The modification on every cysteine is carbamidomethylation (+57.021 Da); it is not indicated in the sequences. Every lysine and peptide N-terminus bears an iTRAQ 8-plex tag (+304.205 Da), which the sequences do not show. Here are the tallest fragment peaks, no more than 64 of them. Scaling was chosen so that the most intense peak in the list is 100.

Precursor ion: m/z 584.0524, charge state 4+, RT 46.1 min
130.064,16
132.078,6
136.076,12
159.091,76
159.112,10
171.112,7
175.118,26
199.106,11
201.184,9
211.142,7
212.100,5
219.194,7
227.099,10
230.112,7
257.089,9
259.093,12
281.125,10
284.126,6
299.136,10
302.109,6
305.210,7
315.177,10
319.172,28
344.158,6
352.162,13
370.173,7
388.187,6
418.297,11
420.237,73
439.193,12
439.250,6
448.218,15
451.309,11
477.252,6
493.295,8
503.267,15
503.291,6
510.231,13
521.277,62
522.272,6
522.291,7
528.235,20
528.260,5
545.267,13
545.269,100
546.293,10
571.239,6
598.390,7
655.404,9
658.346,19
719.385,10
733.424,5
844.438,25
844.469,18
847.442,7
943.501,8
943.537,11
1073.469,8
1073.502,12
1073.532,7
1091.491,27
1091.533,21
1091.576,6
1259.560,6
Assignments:
ion	m/z
y1 +R	175.118
y3 +GS	319.172
y4 +E	448.218
y5 +P	545.269
y6 +L	658.346
y8 +SV	844.438
y9 +V	943.537
b1 +D	420.237
b2 +T	521.277
b4 +PT	719.385
b5 +Q	847.442
b7 +ED	1091.533
y5-NH3	528.235
b2-H2O	503.267
b7-H2O	1073.502
b8-H2O	1259.560
a2	493.295
int. TP-CO	171.112
int. TP	199.106
int. LP	211.142
int. TQ-H2O	212.100
int. PE	227.099
int. TQ	230.112
int. DW	302.109
int. VLPE	439.250
imm W	159.091
whole tag	305.210
Leading candidate: DTPTQEDWLVSVLPEGSR, 99%
Modifications: only the fixed ones; Molecular formula: C95[13C]7H161N26[15N]O35; Monoisotopic mass: 2332.1854 Da; Error: -2.1 ppm; Bonds covered: 12 of 17; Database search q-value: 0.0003; Protein's organism: Felis catus

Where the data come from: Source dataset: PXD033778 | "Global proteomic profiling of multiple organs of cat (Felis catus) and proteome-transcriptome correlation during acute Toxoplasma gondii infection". Source organism: Felis catus. Conditions of this sample: time: 7 days post-infection. The digest was prepared with trypsin. Acquisition instrument: TripleTOF 5600.